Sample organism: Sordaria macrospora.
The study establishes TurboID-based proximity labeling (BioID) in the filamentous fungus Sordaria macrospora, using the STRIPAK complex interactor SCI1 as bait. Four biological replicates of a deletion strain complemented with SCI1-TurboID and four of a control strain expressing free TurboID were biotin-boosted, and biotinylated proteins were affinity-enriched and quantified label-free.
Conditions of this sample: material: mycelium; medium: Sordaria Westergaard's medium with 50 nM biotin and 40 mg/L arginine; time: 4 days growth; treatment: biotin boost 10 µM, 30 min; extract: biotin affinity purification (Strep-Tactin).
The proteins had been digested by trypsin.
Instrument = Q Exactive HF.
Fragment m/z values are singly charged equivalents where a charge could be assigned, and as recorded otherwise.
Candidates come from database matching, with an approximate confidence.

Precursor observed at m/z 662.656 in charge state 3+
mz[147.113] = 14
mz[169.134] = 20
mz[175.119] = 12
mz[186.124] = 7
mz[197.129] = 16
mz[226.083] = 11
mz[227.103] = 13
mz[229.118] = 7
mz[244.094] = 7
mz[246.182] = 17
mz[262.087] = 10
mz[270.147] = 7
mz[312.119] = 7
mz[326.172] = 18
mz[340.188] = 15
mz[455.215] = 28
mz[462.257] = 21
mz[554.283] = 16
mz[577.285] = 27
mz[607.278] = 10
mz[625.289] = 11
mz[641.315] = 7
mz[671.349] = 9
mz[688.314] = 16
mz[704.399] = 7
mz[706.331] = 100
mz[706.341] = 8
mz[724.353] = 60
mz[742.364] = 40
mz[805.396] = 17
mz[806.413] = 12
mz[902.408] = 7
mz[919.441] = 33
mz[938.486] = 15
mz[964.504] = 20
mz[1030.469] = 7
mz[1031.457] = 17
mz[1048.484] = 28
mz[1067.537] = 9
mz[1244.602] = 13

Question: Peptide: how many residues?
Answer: The peptide has 18 residues.

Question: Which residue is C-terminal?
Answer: K (lysine).

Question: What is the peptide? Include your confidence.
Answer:
* VPEIDSTPVENVEDSEVK (high)

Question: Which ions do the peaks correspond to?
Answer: 147.113 -> y1; 169.134 -> a2; 197.129 -> b2; 226.083 -> internal EN-18; 227.103 -> internal PE; 229.118 -> internal ID; 244.094 -> internal EN; 246.182 -> y2; 326.172 -> b3; 340.188 -> internal PEI; 455.215 -> internal PEID; 462.257 -> y4; 554.283 -> b5; 577.285 -> y5; 641.315 -> b6; 688.314 -> y6-18; 706.331 -> y6; 724.353 -> b7-18; 742.364 -> b7; 805.396 -> y7; 902.408 -> y8-17; 919.441 -> y8; 938.486 -> b9; 1030.469 -> y9-18; 1031.457 -> y9-17; 1048.484 -> y9; 1067.537 -> b10; 1244.602 -> y11